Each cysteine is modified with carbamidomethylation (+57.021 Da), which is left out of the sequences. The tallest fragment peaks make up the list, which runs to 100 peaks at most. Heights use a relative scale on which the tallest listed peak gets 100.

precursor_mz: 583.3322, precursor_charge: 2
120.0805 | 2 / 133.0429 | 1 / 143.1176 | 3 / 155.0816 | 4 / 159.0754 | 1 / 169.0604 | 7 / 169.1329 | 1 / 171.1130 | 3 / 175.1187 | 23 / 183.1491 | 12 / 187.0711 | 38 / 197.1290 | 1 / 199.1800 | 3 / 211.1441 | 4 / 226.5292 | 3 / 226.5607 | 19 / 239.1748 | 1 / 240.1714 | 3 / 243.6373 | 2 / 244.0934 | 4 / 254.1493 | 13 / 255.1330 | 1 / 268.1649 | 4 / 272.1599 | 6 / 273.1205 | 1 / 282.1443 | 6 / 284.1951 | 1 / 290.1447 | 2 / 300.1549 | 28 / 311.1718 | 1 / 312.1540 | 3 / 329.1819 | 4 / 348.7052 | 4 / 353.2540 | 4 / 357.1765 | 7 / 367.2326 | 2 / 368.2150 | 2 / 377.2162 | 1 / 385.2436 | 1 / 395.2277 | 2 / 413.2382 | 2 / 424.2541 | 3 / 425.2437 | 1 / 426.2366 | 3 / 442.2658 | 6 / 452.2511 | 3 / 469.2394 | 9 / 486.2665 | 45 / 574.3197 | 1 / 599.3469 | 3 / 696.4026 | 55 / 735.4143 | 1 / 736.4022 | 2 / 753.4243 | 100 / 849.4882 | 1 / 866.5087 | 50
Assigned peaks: [(143.1176, "int. GI-CO"), (155.0816, "int. GP"), (159.0754, "a2+"), (169.0604, "b2-H2O+"), (169.1329, "int. PV-CO"), (171.1130, "int. GI"), (175.1187, "y1+"), (183.1491, "int. PI-CO"), (187.0711, "b2+"), (197.1290, "int. PV"), (211.1441, "int. PI"), (268.1649, "int. LGP"), (272.1599, "a3+"), (273.1205, "y2-NH3+"), (282.1443, "b3-H2O+"), (284.1951, "int. GIL"), (290.1447, "y2+"), (300.1549, "b3+"), (312.1540, "int. PVD"), (348.7052, "y6++"), (377.2162, "y7++"), (385.2436, "a4+"), (395.2277, "b4-H2O+"), (413.2382, "b4+"), (425.2437, "y8-NH3++"), (452.2511, "b5-H2O+"), (469.2394, "y4-NH3+"), (486.2665, "y4+"), (599.3469, "y5+"), (696.4026, "y6+"), (735.4143, "y7-H2O+"), (736.4022, "y7-NH3+"), (753.4243, "y7+"), (849.4882, "y8-NH3+"), (866.5087, "y8+")]
Suggested sequence: EGILGPIPVDR
Reliability: 99%
Modifications: none | Chemical formula: C52H88N14O16 | Theoretical neutral mass: 1164.6503 Da | Error: -0.4 ppm | Backbone bonds with an ion: 8 of 10 | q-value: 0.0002 | Precursor neutral mass: 1164.650 Da

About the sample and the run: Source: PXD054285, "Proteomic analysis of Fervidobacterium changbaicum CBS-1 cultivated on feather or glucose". The sample comes from Fervidobacterium changbaicum. Proteins were proteolysed with trypsin. Acquired on Orbitrap Exploris 480.